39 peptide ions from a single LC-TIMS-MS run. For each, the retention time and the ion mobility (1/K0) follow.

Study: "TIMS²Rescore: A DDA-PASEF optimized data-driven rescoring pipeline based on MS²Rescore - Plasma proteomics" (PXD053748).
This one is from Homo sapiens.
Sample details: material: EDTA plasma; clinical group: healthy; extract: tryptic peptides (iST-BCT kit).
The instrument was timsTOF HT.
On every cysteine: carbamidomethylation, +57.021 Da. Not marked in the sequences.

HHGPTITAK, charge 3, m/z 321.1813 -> 1/K0 0.696, RT 5.8 min
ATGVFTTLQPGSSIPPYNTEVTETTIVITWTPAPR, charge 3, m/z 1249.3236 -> 1/K0 1.162, RT 51.9 min
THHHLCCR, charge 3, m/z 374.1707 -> 1/K0 0.717, RT 0.4 min
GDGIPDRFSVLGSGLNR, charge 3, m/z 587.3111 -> 1/K0 0.819, RT 48.2 min
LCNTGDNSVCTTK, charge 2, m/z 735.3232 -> 1/K0 0.982, RT 10.3 min
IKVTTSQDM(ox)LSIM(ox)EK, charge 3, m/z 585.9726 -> 1/K0 0.842, RT 33.5 min
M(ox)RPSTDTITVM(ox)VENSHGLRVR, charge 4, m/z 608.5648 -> 1/K0 0.896, RT 35.3 min
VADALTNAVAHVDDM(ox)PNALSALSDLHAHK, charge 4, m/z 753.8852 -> 1/K0 0.930, RT 49.7 min
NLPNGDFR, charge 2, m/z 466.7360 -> 1/K0 0.805, RT 24.4 min
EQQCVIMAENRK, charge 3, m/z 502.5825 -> 1/K0 0.807, RT 16.5 min
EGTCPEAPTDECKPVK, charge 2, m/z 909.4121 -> 1/K0 1.083, RT 15.2 min
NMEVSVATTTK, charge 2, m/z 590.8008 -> 1/K0 0.898, RT 24.8 min
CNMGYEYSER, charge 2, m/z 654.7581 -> 1/K0 0.948, RT 19.7 min
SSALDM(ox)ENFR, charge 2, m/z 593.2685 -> 1/K0 0.896, RT 25.5 min
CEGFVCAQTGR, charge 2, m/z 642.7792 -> 1/K0 0.921, RT 21.6 min
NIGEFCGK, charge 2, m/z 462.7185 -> 1/K0 0.794, RT 20.9 min
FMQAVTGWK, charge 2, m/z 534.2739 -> 1/K0 0.830, RT 44.0 min
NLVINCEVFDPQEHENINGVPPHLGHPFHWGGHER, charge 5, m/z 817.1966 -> 1/K0 1.036, RT 48.0 min
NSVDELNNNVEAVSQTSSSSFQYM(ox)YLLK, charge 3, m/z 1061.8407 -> 1/K0 1.149, RT 50.9 min
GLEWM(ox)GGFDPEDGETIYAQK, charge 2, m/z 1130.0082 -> 1/K0 1.212, RT 49.8 min
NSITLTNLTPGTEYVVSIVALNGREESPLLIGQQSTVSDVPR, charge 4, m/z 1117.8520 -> 1/K0 1.264, RT 52.0 min
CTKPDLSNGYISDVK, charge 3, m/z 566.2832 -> 1/K0 0.890, RT 33.1 min
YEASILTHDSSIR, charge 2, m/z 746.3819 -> 1/K0 1.016, RT 33.9 min
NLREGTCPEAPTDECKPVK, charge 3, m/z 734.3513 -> 1/K0 0.922, RT 18.2 min
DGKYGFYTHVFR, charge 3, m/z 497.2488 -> 1/K0 0.821, RT 41.2 min
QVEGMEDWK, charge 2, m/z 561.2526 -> 1/K0 0.882, RT 30.0 min
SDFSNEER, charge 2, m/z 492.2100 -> 1/K0 0.834, RT 8.3 min
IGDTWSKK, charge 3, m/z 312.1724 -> 1/K0 0.652, RT 10.6 min
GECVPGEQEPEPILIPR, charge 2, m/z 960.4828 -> 1/K0 1.142, RT 48.5 min
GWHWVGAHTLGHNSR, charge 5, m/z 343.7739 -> 1/K0 0.731, RT 27.6 min
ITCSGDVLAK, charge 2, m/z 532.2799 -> 1/K0 0.872, RT 21.3 min
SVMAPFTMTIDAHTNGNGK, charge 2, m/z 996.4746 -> 1/K0 1.239, RT 48.1 min
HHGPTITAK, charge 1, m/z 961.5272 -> 1/K0 1.088, RT 5.8 min
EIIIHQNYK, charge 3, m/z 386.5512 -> 1/K0 0.759, RT 20.5 min
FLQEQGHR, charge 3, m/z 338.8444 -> 1/K0 0.673, RT 8.7 min
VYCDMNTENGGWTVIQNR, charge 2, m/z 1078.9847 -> 1/K0 1.195, RT 46.6 min
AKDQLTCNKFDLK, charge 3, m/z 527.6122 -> 1/K0 0.803, RT 25.7 min
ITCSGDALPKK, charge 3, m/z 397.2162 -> 1/K0 0.724, RT 12.2 min
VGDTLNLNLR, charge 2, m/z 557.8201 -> 1/K0 0.915, RT 45.3 min